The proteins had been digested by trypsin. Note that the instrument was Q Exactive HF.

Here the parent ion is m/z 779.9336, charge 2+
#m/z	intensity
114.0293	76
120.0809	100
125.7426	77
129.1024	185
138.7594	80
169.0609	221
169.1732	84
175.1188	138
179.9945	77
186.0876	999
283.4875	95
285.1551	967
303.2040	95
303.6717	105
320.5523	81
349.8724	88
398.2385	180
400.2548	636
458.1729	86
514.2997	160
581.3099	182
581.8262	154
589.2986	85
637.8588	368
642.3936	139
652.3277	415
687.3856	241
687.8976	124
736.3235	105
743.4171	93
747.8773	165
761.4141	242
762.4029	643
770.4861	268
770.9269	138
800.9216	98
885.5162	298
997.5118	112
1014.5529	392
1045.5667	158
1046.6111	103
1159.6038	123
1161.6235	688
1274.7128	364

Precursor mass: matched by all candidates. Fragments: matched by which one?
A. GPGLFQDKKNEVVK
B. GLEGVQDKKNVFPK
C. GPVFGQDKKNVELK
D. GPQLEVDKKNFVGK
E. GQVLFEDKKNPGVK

The answer is E, GQVLFEDKKNPGVK.

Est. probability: 90%
Also possible: GQVIFEDKKNPGVK, 5%
Identified fragments for the first candidate:
120.0809: immonium F
129.1024: y1-H2O
169.0609: b2-NH3
186.0876: b2
285.1551: b3
303.2040: y3
398.2385: b4
400.2548: y4
514.2997: y5
581.3099: y10^2+
637.8588: y11^2+
642.3936: y6
687.3856: y12^2+
770.4861: y7
770.9269: p-H2O^2+
885.5162: y8
997.5118: y9-NH3
1014.5529: y9
1045.5667: b9
1159.6038: b10
1161.6235: y10
1274.7128: y11